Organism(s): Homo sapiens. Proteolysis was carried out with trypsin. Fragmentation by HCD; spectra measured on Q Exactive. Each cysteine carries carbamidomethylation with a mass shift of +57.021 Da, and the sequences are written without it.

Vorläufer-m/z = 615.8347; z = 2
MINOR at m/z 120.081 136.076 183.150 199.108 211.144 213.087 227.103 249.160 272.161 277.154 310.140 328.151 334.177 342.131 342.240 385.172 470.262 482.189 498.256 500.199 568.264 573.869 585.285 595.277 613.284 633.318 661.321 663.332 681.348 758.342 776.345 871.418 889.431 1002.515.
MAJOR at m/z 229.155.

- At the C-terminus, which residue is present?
  Leucine or isoleucine, L/I.

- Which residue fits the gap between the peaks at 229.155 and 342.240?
  Between the peaks lies a gap of 113.085, matching leucine or isoleucine (L/I), for which the residue mass is 113.084.

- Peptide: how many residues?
  Its length is 11 residues.

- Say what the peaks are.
  136.076 [imm. Y], 199.108 [int PE-CO], 211.144 [y2-H2O], 213.087 [b2], 227.103 [int PE], 229.155 [y2], 249.160 [int LY-CO], 272.161 [int TGL], 277.154 [int LY], 310.140 [int PET-H2O], 328.151 [int PET], 334.177 [int GLY], 342.131 [b3], 342.240 [y3], 385.172 [int PETG], 482.189 [b5-H2O], 498.256 [int PETGL], 500.199 [b5], 585.285 [a6], 595.277 [b6-H2O], 613.284 [b6], 661.321 [int PETGLY], 758.342 [b7-H2O], 776.345 [b7], 871.418 [b8-H2O], 889.431 [b8], 1002.515 [b9]

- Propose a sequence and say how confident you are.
  DPETGLYLLPL
Confidence: 99%

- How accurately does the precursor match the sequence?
  Referenced to the computed m/z of 615.8345, the error is +0.4 ppm.

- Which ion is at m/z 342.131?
  m/z 342.131 represents b3, namely the first 3 residues (DPE), charge 1+.

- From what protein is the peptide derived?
  Epiplakin (EPPK1, P58107), residues 788 to 798.